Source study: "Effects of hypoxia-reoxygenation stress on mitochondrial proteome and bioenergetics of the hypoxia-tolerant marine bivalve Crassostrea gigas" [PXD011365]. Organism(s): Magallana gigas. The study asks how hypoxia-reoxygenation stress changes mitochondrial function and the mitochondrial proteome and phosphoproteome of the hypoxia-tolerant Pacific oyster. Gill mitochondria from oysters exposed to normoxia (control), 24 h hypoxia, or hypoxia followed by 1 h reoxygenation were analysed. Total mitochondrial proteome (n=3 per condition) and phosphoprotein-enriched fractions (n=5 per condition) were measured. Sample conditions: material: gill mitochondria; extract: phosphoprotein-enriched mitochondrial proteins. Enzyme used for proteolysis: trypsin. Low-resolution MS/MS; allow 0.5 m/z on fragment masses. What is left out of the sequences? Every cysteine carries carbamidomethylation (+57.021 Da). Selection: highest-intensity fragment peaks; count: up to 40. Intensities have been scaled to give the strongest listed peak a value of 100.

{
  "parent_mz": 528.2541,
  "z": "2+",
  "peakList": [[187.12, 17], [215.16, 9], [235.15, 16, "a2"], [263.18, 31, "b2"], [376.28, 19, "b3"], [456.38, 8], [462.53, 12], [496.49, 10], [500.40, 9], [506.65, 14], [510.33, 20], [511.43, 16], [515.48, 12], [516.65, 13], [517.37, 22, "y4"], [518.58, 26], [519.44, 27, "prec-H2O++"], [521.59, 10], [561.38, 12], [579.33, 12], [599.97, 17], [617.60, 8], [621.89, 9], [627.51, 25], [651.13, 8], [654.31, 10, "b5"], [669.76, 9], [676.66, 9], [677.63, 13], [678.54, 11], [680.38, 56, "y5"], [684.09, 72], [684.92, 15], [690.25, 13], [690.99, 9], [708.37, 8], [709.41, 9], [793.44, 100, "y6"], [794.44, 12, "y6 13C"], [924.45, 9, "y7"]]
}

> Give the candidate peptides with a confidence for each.
MMLYDQVR (prob. 99%)

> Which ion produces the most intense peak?
m/z 793.44 is assigned as y6, that is, the last 6 residues (LYDQVR), charge 1+.

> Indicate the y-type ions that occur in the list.
y4, y5, y6 and y7.